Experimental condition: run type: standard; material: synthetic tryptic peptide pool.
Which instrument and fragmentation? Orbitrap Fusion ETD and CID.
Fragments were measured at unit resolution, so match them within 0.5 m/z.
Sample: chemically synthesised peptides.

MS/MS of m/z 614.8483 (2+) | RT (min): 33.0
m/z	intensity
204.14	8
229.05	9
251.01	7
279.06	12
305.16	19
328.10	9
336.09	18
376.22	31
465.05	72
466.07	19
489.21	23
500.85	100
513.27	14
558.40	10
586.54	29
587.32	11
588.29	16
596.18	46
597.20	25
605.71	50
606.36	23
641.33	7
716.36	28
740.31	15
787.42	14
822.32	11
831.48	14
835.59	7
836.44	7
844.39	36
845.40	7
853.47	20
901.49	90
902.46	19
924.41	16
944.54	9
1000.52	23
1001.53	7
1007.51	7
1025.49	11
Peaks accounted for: y(2) 204.14, b(2) 229.05, y(3) 305.16, b(3) 328.10, y(4) 376.22, y(5) 489.21, y(11) 2+ 500.85, b(6) 513.27, y(12) 2+ 558.40, y(6) 588.29, prec-H2O 2+ 605.71, b(7) 641.33, y(7) 716.36, b(8) 740.31, y(8) 787.42, b(9)-H2O 835.59, b(9)-NH3 836.44, y(9) 844.39, y(9) M+1 845.40, b(9) 853.47, y(10) 901.49, y(10) M+1 902.46, b(10) 924.41, y(11) 1000.52, y(11) M+1 1001.53, b(11)-H2O 1007.51, b(11) 1025.49
Peptide candidates:
- LDVGGAQVLATGK, 0.99
Error: -0.2 ppm
Share of listed intensity explained: 67%
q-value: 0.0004
Peptide ends: one end was not made by the enzyme
Order not shown by the fragments: G12-K13